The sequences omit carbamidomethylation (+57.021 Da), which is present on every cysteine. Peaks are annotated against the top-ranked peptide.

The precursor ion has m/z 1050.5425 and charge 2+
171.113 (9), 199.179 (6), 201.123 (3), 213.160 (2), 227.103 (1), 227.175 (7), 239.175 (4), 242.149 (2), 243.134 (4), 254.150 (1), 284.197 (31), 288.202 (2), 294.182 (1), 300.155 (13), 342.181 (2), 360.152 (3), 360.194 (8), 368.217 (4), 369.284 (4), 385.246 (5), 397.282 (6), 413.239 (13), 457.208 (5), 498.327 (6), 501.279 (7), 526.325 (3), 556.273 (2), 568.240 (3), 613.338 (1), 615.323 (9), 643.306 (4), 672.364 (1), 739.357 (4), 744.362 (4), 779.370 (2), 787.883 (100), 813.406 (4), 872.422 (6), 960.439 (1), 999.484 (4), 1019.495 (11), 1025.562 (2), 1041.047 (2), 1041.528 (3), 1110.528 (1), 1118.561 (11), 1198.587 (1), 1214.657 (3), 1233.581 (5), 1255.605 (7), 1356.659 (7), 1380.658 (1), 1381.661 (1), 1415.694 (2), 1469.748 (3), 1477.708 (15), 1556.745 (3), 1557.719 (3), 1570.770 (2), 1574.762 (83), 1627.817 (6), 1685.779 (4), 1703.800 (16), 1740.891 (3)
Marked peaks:
ion	m/z
b(2)	213.160
y(2)	294.182
b(3)-H2O	342.181
b(3)	360.194
b(6)-H2O	613.338
y(5)	643.306
y(6)-NH3	739.357
y(7)	813.406
y(8)	999.484
prec-H2O++	1041.528
y(9)-NH3	1110.528
y(10)	1198.587
y(11)	1255.605
y(12)	1356.659
y(13)	1469.748
y(14)	1570.770
y(15)	1627.817
y(16)	1740.891
Proposed sequence: IVM[Oxidation]IGTLTGAQWGLYDAFK (45%); alternatively IVM[Oxidation]IGTLTGAQWGIYDAFK (45%)
Measured neutral mass: 2099.070 Da

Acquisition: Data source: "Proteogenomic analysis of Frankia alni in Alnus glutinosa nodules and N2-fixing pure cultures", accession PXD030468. The sample: organism: Frankia alni; strain: ACN14a. Proteins were proteolysed with trypsin. For these measurements the instrument was Q Exactive HF.